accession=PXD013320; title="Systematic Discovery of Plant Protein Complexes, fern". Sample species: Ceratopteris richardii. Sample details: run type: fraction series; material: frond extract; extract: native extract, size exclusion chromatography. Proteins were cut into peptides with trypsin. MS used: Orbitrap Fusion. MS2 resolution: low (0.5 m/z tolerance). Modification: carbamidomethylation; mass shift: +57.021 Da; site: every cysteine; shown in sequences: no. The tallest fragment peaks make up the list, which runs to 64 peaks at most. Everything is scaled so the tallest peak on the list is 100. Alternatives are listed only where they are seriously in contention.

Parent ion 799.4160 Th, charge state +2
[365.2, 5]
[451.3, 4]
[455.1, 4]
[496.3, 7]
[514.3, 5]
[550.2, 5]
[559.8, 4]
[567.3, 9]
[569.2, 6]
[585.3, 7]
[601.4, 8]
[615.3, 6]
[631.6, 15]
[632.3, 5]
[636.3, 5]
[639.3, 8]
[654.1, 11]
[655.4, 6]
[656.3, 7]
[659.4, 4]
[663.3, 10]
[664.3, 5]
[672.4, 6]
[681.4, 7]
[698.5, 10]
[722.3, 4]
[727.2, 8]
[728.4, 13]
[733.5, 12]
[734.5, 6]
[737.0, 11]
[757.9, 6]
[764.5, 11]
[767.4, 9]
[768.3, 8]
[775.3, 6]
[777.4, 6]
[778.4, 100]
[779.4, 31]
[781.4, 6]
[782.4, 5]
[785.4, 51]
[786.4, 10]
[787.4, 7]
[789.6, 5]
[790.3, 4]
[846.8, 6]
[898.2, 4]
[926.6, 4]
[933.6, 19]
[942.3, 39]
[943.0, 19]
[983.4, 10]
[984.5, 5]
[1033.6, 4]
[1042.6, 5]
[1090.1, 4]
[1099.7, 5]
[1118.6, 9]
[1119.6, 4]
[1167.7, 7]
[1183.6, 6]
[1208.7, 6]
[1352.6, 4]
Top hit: TLAESLGMPPGLGAGLN (confidence 0.90)
Mods: none; Chemical formula: C69H116N18O23S; Calculated mass: 1596.8181 Da; Intensity explained: 43%; Bonds covered: 7 of 16; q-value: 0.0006; Order not shown by the fragments: T1-E4, S5-L6, M8-P9, G11-L12, G13-G15, L16-N17
Interpreted peaks: 778.4: y9-NH3+, 785.4: b8-H2O+, 779.4: y9-NH3+ isotope, 654.1: b7-H2O+, 698.5: y8+, 786.4: b8-H2O+ isotope, 983.4: y11+, 601.4: y7+, 1167.7: b12+, 681.4: y8-NH3+, 1183.6: y13+, 777.4: y9-H2O+, 615.3: b6+, 672.4: b7+, 984.5: y11+ isotope, 1352.6: b15+, 926.6: y10+